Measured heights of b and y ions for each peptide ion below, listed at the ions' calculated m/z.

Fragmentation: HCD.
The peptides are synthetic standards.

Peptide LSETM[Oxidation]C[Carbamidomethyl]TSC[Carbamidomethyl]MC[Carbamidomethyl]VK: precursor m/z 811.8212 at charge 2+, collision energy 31
147.113 28 (y1)
201.123 22 (b2)
246.181 18 (y2)
330.166 4 (b3)
406.212 41 (y3)
431.214 13 (b4)
537.252 22 (y4)
578.249 5 (b5)
596.718 14 (y9^2)
647.242 29 (y10^2)
697.283 34 (y5)
738.280 5 (b6)
755.279 6 (y12^2)
784.315 68 (y6)
885.363 68 (y7)
1045.393 100 (y8)
1192.429 39 (y9)
1293.476 23 (y10)
1422.519 6 (y11)

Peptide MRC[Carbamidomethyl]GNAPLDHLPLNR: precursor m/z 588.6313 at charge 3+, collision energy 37
175.119 13 (y1)
250.153 2 (y4^2)
289.162 2 (y2)
310.126 2 (b5^2)
345.644 3 (b6^2)
375.224 3 (y6^2)
394.171 5 (b7^2)
402.246 3 (y3)
432.738 2 (y7^2)
499.299 100 (y4)
537.806 2 (y9^2)
576.755 10 (b10^2)
612.383 21 (y5)
633.298 2 (b11^2)
690.281 32 (b6)
749.442 18 (y6)
864.469 10 (y7)
900.418 7 (b8)
977.553 4 (y8)
1015.445 62 (b9)
1074.605 3 (y9)
1152.504 2 (b10)

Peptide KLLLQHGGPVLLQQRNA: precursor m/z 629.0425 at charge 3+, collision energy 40
204.098 4 (y2)
242.186 8 (b2)
360.199 16 (y3)
367.240 7 (b6^2)
395.750 6 (b7^2)
424.261 36 (b8^2)
468.354 6 (b4)
472.787 14 (b9^2)
488.258 41 (y4)
522.322 13 (b10^2)
596.413 11 (b5)
616.316 83 (y5)
645.357 18 (y12^2)
729.400 100 (y6)
733.472 6 (b6)
790.493 5 (b7)
822.471 4 (y15^2)
842.484 75 (y7)
847.515 19 (b8)
941.553 17 (y8)
1038.605 24 (y9)
1043.636 8 (b10)
1095.627 25 (y10)
1152.648 52 (y11)
1156.720 4 (b11)
1289.707 14 (y12)

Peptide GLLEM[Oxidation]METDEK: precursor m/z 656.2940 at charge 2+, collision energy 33
147.113 36 (y1)
171.113 80 (b2)
276.155 69 (y2)
284.197 53 (b3)
391.182 41 (y3)
413.239 11 (b4)
450.178 12 (y7^2)
492.230 74 (y4)
514.699 10 (y8^2)
560.275 3 (b5)
571.241 19 (y9^2)
621.273 55 (y5)
752.313 97 (y6)
899.349 100 (y7)
1028.391 90 (y8)
1141.475 43 (y9)

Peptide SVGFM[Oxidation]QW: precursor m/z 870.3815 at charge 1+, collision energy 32
187.108 24 (b2)
205.097 25 (y1)
244.129 50 (b3)
333.156 51 (y2)
391.198 49 (b4)
480.191 100 (y3)
538.233 27 (b5)
666.292 16 (b6)

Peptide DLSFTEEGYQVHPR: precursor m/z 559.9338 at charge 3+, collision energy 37
175.119 23 (y1)
205.119 2 (y3^2)
229.118 51 (b2)
272.172 100 (y2)
316.150 12 (b3)
318.682 2 (y5^2)
400.214 3 (y6^2)
409.231 58 (y3)
428.725 6 (y7^2)
493.246 7 (y8^2)
508.299 35 (y4)
557.767 4 (y9^2)
608.291 8 (y10^2)
636.358 35 (y5)
681.826 1 (y11^2)
725.341 2 (y12^2)
799.421 16 (y6)
856.442 58 (y7)
985.485 42 (y8)
1114.528 21 (y9)
1215.575 15 (y10)